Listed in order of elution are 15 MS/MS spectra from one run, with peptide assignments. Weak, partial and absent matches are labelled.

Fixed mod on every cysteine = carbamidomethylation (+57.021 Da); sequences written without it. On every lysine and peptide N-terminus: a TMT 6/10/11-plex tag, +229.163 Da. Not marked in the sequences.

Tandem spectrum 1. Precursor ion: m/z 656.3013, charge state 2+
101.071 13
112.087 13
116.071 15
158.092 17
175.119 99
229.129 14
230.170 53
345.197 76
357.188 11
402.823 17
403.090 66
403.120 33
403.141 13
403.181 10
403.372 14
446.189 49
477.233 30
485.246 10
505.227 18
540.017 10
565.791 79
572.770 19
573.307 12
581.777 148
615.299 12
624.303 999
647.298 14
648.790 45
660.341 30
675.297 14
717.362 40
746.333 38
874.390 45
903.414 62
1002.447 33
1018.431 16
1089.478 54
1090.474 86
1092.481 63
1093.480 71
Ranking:
#1 DCM[+15.9949]SAQQAR: 0.90
Calculated monoisotopic mass: 1310.5910 Da; Explained intensity: 65%; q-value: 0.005; Species: Rattus norvegicus
Assignments: 101.071: Imm-Q | 112.087: Imm-R-17 | 158.092: y1-17 | 175.119: y1 | 229.129: y2-17 | 230.170: tag ion | 345.197: b1 | 357.188: y3-17 | 477.233: a2 | 485.246: y4-17 | 505.227: b2 | 573.307: y5 | 624.303: precursor-64^2 | 647.298: precursor-18^2 | 660.341: y6 | 675.297: b4-64 | 746.333: b5-64 | 874.390: b6-64 | 903.414: y8-64 | 1002.447: b7-64

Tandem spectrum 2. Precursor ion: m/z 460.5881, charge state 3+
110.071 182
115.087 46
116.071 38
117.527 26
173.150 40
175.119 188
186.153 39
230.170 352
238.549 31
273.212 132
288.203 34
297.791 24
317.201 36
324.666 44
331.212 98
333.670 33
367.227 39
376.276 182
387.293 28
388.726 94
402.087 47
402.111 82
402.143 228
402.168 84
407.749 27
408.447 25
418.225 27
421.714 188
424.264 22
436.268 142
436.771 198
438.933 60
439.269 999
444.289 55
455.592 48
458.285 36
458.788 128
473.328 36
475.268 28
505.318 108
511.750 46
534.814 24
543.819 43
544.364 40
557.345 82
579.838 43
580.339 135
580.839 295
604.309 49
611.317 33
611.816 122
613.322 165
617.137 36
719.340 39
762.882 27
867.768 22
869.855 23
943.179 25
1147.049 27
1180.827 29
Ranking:
#1 SASEDREK: 0.90
Calculated monoisotopic mass: 1378.7458 Da; Explained intensity: 18%; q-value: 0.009; Species: Rattus norvegicus
Assignments: 230.170: tag ion | 317.201: b1 | 331.212: y3^2 | 376.276: y1 | 388.726: y4^2 | 475.268: b3 | 505.318: y2 | 604.309: b4 | 719.340: b5

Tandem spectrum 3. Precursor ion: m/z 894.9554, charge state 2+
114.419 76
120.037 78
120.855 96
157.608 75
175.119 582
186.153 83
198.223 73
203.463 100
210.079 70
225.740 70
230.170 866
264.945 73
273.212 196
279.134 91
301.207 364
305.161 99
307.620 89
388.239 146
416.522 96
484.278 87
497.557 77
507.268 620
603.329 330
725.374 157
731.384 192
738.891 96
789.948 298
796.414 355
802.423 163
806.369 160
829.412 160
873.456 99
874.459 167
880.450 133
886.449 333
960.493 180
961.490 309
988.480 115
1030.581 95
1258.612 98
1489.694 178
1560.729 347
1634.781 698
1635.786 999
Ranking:
#1 ASGSAGAAASPSAAAAGER: 0.90
Calculated monoisotopic mass: 1787.8965 Da; Explained intensity: 37%; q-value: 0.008; Species: Rattus norvegicus
Assignments: 175.119: y1 | 230.170: tag ion | 273.212: a1 | 301.207: b1 | 388.239: b2 | 603.329: b5 | 731.384: b7 | 802.423: b8 | 829.412: y9 | 873.456: b9 | 886.449: precursor-17^2 | 960.493: b10

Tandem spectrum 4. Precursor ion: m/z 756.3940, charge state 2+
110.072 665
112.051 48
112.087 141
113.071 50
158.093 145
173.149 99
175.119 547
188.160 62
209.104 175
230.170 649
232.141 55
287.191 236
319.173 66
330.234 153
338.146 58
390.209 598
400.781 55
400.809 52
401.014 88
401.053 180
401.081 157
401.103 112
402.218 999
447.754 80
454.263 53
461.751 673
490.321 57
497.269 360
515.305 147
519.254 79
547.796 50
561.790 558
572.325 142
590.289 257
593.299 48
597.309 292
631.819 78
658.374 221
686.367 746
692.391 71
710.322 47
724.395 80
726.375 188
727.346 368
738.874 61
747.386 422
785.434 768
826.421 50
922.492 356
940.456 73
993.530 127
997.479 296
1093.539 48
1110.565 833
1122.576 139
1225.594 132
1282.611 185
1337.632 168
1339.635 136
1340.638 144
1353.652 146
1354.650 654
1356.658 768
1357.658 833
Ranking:
#1 GDLGNVHAEASGR: 0.99
Calculated monoisotopic mass: 1510.7691 Da; Explained intensity: 71%; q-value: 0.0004; Species: Rattus norvegicus
Assignments: 110.072: Imm-H | 112.087: Imm-R-17 | 158.093: y1-17 | 175.119: y1 | 209.104: int HA | 230.170: tag ion | 232.141: y2 | 287.191: b1 | 319.173: y3 | 338.146: int HAE | 390.209: y4 | 402.218: b2 | 461.751: b7^2 | 497.269: b8^2 | 515.305: b3 | 519.254: y5 | 561.790: b9^2 | 572.325: b4 | 590.289: y6 | 597.309: b10^2 | 631.819: b11-18^2 | 658.374: a5 | 686.367: b5 | 710.322: y7-17 | 727.346: y7 | 747.386: precursor-18^2 | 785.434: b6 | 826.421: y8 | 922.492: b7 | 940.456: y9 | 993.530: b8 | 997.479: y10 | 1093.539: y11-17 | 1110.565: y11 | 1122.576: b9 | 1225.594: y12

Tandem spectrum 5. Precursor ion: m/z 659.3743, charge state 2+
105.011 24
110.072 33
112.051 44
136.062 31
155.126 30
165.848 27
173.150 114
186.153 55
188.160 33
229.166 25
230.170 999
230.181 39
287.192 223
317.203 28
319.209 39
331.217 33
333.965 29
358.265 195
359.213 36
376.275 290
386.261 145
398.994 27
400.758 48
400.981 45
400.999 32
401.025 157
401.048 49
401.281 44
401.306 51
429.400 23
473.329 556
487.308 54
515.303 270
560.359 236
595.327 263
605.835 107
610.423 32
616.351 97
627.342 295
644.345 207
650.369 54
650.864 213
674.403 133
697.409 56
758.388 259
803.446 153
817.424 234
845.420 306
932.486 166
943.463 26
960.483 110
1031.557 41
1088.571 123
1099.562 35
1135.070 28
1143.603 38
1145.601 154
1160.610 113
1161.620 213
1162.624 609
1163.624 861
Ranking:
#1 GVEENSPK: 0.99
Calculated monoisotopic mass: 1316.7342 Da; Explained intensity: 54%; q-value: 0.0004; Species: Rattus norvegicus
Assignments: 230.170: tag ion | 287.192: b1 | 358.265: a2 | 376.275: y1 | 386.261: b2 | 473.329: y2 | 487.308: a3 | 515.303: b3 | 560.359: y3 | 616.351: a4 | 644.345: b4 | 650.369: precursor-18^2 | 650.864: precursor-17^2 | 674.403: y4 | 758.388: b5 | 803.446: y5 | 817.424: a6 | 845.420: b6 | 932.486: y6 | 1031.557: y7

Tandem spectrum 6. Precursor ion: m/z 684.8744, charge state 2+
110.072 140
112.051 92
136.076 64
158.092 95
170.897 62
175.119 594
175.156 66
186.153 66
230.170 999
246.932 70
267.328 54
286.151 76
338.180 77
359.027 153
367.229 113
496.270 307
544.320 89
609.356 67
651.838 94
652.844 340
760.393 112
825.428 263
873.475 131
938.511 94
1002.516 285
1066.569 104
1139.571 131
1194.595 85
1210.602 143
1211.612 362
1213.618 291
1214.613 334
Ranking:
#1 HEISELQQR: 0.99
Calculated monoisotopic mass: 1367.7360 Da; Explained intensity: 58%; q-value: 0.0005; Species: Rattus norvegicus
Assignments: 110.072: Imm-H | 158.092: y1-17 | 175.119: y1 | 230.170: tag ion | 286.151: y2-17 | 367.229: b1 | 496.270: b2 | 544.320: y4 | 609.356: b3 | 760.393: y6 | 825.428: b5 | 873.475: y7 | 938.511: b6 | 1002.516: y8 | 1066.569: b7

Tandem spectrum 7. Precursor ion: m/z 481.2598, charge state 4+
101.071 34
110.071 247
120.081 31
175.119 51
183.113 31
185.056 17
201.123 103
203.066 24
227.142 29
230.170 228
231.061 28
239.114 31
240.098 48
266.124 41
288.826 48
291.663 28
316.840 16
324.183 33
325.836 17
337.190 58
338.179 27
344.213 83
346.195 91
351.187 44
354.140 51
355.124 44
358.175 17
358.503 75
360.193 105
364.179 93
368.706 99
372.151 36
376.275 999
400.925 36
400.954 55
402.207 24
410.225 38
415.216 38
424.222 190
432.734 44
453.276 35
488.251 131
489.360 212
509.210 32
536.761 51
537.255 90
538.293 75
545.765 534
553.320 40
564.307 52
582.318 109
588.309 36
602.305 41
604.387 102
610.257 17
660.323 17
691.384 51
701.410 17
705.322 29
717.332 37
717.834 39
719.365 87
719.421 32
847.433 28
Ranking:
#1 NHTHQQDIDDLK: 0.50
#2 NHTHQQDLDDLK: 0.50
Assignments for the leading candidate: 101.071: Imm-Q | 110.071: Imm-H | 203.066: int DD-28 | 230.170: tag ion | 231.061: int DD | 239.114: int HT | 266.124: int HQ | 291.663: b3^2 | 325.836: b6^3 | 344.213: b1 | 351.187: b4-18^2 | 360.193: b4^2 | 364.179: b7^3 | 372.151: int QQD | 376.275: y1 | 415.216: b5-18^2 | 424.222: b5^2 | 453.276: a2 | 488.251: b6^2 | 489.360: y2 | 509.210: int HQQD | 536.761: b7-18^2 | 537.255: b7-17^2 | 538.293: y7^2 | 545.765: b7^2 | 564.307: b3-18 | 582.318: b3 | 602.305: b8^2 | 604.387: y3 | 717.332: b10^2 | 717.834: b10^2 13C | 847.433: b5

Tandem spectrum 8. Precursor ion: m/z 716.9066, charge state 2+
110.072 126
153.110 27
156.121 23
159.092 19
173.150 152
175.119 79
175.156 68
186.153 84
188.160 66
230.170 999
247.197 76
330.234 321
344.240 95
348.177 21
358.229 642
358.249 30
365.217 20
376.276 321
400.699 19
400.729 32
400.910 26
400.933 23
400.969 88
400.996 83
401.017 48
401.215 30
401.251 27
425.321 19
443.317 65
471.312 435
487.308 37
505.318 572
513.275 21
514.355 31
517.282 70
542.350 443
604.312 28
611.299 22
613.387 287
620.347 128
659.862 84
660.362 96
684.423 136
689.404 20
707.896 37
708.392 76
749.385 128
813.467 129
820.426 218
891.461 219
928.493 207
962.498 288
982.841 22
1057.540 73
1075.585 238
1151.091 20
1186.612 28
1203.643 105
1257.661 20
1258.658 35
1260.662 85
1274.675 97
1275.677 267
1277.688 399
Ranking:
#1 QLAAAEDEK: 0.99
Calculated monoisotopic mass: 1431.7975 Da; Explained intensity: 69%; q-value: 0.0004
Assignments: 230.170: tag ion | 330.234: a1 | 358.229: b1 | 376.276: y1 | 443.317: a2 | 471.312: b2 | 487.308: y2-18 | 505.318: y2 | 514.355: a3 | 542.350: b3 | 613.387: b4 | 620.347: y3 | 684.423: b5 | 707.896: precursor-18^2 | 708.392: precursor-17^2 | 749.385: y4 | 813.467: b6 | 820.426: y5 | 891.461: y6 | 928.493: b7 | 962.498: y7 | 1057.540: b8 | 1075.585: y8

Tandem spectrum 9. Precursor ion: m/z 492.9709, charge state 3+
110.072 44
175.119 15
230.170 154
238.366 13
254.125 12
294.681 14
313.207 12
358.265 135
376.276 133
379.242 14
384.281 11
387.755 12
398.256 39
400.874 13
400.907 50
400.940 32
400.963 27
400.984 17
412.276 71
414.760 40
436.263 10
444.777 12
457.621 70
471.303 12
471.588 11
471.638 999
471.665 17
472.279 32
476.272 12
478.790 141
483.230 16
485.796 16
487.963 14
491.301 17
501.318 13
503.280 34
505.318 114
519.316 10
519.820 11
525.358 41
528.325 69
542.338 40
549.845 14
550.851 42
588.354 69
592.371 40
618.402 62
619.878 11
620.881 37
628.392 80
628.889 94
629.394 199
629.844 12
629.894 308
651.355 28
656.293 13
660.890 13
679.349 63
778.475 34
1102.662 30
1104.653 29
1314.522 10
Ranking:
#1 M[+15.9949]VINRLEK: 0.90
Calculated monoisotopic mass: 1475.8900 Da; Explained intensity: 50%; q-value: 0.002; Species: Rattus norvegicus
Assignments: 230.170: tag ion | 358.265: y1-18 | 376.276: y1 | 379.242: y4-17^2 | 387.755: y4^2 | 412.276: b2-64 | 436.263: y5-17^2 | 444.777: y5^2 | 471.638: precursor-64^3 | 476.272: b2 | 501.318: y6^2 | 505.318: y2 | 525.358: b3-64 | 542.338: y7-17^2 | 550.851: y7^2 | 618.402: y3

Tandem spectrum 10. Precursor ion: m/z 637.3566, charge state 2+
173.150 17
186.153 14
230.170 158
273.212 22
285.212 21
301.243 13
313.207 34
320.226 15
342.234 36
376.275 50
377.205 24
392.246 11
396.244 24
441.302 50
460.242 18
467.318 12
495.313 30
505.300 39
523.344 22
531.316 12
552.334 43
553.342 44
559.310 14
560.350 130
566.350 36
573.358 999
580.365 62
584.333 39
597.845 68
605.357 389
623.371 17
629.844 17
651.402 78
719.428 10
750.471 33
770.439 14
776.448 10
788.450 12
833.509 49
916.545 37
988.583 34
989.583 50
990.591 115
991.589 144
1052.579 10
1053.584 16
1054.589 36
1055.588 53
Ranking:
#1 M[+15.9949]M[+15.9949]VAGFK: 0.90
Calculated monoisotopic mass: 1272.6976 Da; Explained intensity: 28%; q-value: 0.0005; Species: Rattus norvegicus
Assignments: 230.170: tag ion | 376.275: y1 | 377.205: b1 | 460.242: b2-64 | 523.344: y2 | 559.310: b3-64 | 580.365: y3 | 605.357: precursor-64^2 | 651.402: y4 | 750.471: y5 | 833.509: y6-64

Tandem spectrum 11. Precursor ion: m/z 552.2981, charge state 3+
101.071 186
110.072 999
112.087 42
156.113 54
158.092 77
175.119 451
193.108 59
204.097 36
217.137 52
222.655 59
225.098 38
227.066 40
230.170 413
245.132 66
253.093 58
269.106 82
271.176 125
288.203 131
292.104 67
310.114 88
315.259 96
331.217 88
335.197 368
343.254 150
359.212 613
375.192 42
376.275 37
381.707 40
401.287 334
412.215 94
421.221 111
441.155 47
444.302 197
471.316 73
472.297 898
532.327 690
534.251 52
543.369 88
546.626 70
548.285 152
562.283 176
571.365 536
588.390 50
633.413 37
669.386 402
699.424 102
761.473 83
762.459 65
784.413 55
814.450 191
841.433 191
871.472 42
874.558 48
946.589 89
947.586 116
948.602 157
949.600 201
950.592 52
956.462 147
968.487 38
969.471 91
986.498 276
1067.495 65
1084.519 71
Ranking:
#1 EIVQDGDHMIIR: 0.99
Calculated monoisotopic mass: 1653.8711 Da; Explained intensity: 83%; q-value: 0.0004; Species: Rattus norvegicus
Assignments: 101.071: Imm-Q | 110.072: Imm-H | 112.087: Imm-R-17 | 158.092: y1-17 | 175.119: y1 | 217.137: int MI-28 | 225.098: int DH-28 | 230.170: tag ion | 245.132: int MI | 253.093: int DH | 269.106: int HM | 271.176: y2-17 | 288.203: y2 | 310.114: int GDH | 331.217: a1 | 335.197: y5^2 | 359.212: b1 | 401.287: y3 | 412.215: y7-18^2 | 421.221: y7^2 | 441.155: int GDHM | 444.302: a2 | 472.297: b2 | 532.327: y4 | 534.251: y9-17^2 | 543.369: a3 | 546.626: precursor-17^3 | 562.283: b8^2 | 571.365: b3 | 669.386: y5 | 699.424: b4 | 784.413: y6 | 814.450: b5 | 841.433: y7 | 871.472: b6 | 956.462: y8 | 968.487: b7-18 | 969.471: b7-17 | 986.498: b7 | 1067.495: y9-17 | 1084.519: y9

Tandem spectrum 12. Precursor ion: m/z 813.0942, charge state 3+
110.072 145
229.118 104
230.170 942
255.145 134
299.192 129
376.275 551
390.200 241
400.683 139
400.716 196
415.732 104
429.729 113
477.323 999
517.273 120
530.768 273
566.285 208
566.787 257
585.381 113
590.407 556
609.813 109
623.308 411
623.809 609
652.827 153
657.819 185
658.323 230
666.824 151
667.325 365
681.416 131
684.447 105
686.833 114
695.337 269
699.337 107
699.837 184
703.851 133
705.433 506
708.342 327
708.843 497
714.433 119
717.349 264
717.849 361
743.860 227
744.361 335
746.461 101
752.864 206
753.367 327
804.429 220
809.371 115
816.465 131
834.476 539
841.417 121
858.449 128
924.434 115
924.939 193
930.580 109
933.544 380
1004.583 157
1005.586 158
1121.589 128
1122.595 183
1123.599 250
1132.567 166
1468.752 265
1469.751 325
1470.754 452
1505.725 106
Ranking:
#1 DRVEEMAANSTAVEDITK: 0.99
Calculated monoisotopic mass: 2436.2572 Da; Explained intensity: 66%; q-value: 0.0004; Species: Rattus norvegicus
Assignments: 229.118: int VE | 230.170: tag ion | 376.275: y1 | 429.729: b5^2 | 477.323: y2 | 530.768: b7^2 | 566.285: b8^2 | 566.787: b8^2 13C | 590.407: y3 | 623.308: b9^2 | 623.809: b9^2 13C | 657.819: b10-18^2 | 658.323: b10-18^2 13C | 666.824: b10^2 | 705.433: y4 | 708.342: b11-18^2 | 708.843: b11-18^2 13C | 717.349: b11^2 | 717.849: b11^2 13C | 743.860: b12-18^2 | 744.361: b12-18^2 13C | 752.864: b12^2 | 753.367: b12^2 13C | 816.465: y5-18 | 834.476: y5 | 841.417: b5-17 | 858.449: b5 | 924.434: b15^2 | 924.939: b15^2 13C | 933.544: y6 | 1004.583: y7 | 1005.586: y7 13C

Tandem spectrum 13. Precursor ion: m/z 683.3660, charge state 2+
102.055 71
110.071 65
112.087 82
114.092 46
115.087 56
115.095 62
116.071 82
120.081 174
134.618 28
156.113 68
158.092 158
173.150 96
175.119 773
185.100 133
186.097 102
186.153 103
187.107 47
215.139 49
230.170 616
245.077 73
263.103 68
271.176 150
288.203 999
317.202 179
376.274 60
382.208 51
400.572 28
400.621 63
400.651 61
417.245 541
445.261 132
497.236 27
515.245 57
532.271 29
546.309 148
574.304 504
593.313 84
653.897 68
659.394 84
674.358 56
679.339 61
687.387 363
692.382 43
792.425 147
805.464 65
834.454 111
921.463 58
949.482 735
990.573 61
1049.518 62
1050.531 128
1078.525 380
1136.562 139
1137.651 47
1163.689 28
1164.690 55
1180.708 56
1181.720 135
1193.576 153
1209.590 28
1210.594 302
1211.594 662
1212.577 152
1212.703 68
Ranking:
#1 SQELFDEIR: 0.99
Calculated monoisotopic mass: 1364.7139 Da; Explained intensity: 67%; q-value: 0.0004; Species: Rattus norvegicus
Assignments: 102.055: Imm-E | 112.087: Imm-R-17 | 120.081: Imm-F | 158.092: y1-17 | 175.119: y1 | 230.170: tag ion | 245.077: int DE | 263.103: int FD | 271.176: y2-17 | 288.203: y2 | 317.202: b1 | 417.245: y3 | 445.261: b2 | 515.245: y4-17 | 532.271: y4 | 546.309: a3 | 574.304: b3 | 659.394: a4 | 674.358: precursor-18^2 | 679.339: y5 | 687.387: b4 | 792.425: y6 | 834.454: b5 | 921.463: y7 | 949.482: b6 | 1049.518: y8 | 1050.531: a7 | 1078.525: b7

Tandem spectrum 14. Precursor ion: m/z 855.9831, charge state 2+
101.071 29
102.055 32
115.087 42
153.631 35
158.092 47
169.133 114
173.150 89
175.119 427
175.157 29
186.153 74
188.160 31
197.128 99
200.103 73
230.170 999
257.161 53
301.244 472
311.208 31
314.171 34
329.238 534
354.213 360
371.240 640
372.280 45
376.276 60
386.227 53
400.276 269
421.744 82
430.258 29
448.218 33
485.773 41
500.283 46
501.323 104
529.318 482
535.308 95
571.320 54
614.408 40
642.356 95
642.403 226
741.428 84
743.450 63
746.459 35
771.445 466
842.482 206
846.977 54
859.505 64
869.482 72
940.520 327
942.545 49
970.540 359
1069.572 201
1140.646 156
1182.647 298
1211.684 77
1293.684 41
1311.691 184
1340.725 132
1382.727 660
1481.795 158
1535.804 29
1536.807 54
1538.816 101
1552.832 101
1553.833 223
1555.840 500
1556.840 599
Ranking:
#1 VAELEAQVAAEPVR: 0.99
Calculated monoisotopic mass: 1709.9515 Da; Explained intensity: 77%; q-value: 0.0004; Species: Rattus norvegicus
Assignments: 101.071: Imm-Q | 102.055: Imm-E | 158.092: y1-17 | 169.133: int PV-28 | 175.119: y1 | 197.128: int PV | 200.103: int AQ | 230.170: tag ion | 257.161: y2-17 | 301.244: a1 | 314.171: int AEL | 329.238: b1 | 354.213: y3-17 | 371.240: y3 | 372.280: a2 | 400.276: b2 | 500.283: y4 | 501.323: a3 | 529.318: b3 | 571.320: y5 | 614.408: a4 | 642.356: y6 | 642.403: b4 | 741.428: y7 | 743.450: a5 | 771.445: b5 | 842.482: b6 | 846.977: precursor-18^2 | 869.482: y8 | 940.520: y9 | 942.545: a7 | 970.540: b7 | 1069.572: y10 | 1140.646: b9 | 1182.647: y11 | 1211.684: b10 | 1293.684: y12-18 | 1311.691: y12 | 1340.725: b11 | 1382.727: y13

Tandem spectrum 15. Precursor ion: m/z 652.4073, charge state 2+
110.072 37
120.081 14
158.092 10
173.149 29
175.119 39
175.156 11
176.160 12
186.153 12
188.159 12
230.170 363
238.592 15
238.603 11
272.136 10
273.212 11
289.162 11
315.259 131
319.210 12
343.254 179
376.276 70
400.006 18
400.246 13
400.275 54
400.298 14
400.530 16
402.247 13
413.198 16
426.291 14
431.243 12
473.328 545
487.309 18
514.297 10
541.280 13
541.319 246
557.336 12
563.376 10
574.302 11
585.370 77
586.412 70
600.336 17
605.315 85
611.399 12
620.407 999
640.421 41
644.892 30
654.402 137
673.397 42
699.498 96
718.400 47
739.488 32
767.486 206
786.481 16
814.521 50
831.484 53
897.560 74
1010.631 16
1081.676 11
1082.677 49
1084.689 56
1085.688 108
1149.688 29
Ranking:
#1 LM[+15.9949]DLLPK: 0.99
Calculated monoisotopic mass: 1302.7987 Da; Explained intensity: 77%; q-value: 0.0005; Species: Rattus norvegicus
Assignments: 230.170: tag ion | 315.259: a1 | 343.254: b1 | 376.276: y1 | 426.291: b2-64 | 473.328: y2 | 541.319: b3-64 | 586.412: y3 | 605.315: b3 | 620.407: precursor-64^2 | 654.402: b4-64 | 699.498: y4 | 718.400: b4 | 767.486: b5-64 | 814.521: y5 | 831.484: b5 | 897.560: y6-64

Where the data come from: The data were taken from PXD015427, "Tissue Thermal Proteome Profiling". Taxonomy: Rattus norvegicus. Thermal proteome profiling is applied to tissues from animals dosed with the histone deacetylase inhibitor panobinostat, and to whole blood, to map proteome-wide thermal stability and organ-specific target and off-target engagement. Samples heated across a temperature range are multiplexed with TMT10 labels, so each run holds several temperature points. Proteins were digested with trypsin. Recorded with HCD fragmentation (instrument: Q Exactive).